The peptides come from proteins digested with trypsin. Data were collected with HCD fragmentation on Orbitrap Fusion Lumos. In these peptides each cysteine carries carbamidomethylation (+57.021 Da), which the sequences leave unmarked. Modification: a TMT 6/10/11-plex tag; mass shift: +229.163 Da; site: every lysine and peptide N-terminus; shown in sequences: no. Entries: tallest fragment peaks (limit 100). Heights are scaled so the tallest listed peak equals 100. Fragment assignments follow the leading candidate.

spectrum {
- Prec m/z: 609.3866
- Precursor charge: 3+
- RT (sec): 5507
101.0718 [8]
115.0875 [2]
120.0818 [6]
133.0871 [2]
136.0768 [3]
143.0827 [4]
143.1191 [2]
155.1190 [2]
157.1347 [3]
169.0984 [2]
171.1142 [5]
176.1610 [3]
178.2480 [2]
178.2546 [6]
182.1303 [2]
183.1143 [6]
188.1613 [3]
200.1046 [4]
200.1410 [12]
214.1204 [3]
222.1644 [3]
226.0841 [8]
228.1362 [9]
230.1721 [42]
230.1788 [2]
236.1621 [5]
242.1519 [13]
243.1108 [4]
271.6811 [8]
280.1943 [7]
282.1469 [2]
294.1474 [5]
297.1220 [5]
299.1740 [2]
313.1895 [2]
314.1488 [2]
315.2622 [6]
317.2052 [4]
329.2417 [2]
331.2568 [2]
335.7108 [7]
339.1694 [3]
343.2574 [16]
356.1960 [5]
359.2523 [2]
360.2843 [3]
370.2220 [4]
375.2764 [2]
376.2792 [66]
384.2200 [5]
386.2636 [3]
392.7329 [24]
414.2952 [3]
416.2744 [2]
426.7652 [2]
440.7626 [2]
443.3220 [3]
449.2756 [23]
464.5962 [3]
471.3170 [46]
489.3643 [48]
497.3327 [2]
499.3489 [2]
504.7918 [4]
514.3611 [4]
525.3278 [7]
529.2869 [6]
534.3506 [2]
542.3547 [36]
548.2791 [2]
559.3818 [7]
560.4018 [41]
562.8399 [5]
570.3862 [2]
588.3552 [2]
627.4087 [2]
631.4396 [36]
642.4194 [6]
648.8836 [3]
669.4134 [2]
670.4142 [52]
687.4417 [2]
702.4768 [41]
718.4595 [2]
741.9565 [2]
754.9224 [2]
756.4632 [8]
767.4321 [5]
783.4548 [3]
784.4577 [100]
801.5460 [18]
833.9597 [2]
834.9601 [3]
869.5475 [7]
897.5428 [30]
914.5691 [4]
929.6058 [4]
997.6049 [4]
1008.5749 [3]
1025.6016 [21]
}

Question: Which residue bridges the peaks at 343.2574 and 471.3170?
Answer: The spacing comes out at 128.0596. That corresponds to glutamine (Q), residue mass 128.0586.

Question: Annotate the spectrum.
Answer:
- 376.2792: y1
- 489.3643: y2
- 560.4018: y3
- 631.4396: y4
- 702.4768: y5
- 801.5460: y6
- 929.6058: y7
- 343.2574: b1
- 471.3170: b2
- 542.3547: b3
- 670.4142: b4
- 784.4577: b5
- 897.5428: b6
- 1025.6016: b7
- 359.2523: y1-NH3
- 525.3278: b3-NH3
- 767.4321: b5-NH3
- 1008.5749: b7-NH3
- 315.2622: a1
- 443.3220: a2
- 514.3611: a3
- 642.4194: a4
- 756.4632: a5
- 869.5475: a6
- 997.6049: a7
- 115.0875: internal AA-CO
- 143.0827: internal AA
- 143.1191: internal VA-CO
- 171.1142: internal VA
- 200.1046: internal QA
- 200.1410: internal NL-CO
- 214.1204: internal AAA
- 228.1362: internal NL
- 242.1519: internal LQ
- 243.1108: internal QN
- 299.1740: internal QVA
- 313.1895: internal VAAA
- 314.1488: internal AQN
- 356.1960: internal QNL
- 101.0718: Imm-Q
- 230.1721: tag ion

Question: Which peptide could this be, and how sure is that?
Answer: LQAQNLQVAAAIK
Reliability: high, 99%
Alternatives: none close

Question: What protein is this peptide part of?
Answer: Flagellin (Dhaf_4167, B8FTT3), residues 791 to 803.

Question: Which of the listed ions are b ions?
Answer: b1, b2, b3, b4, b5, b6 and b7.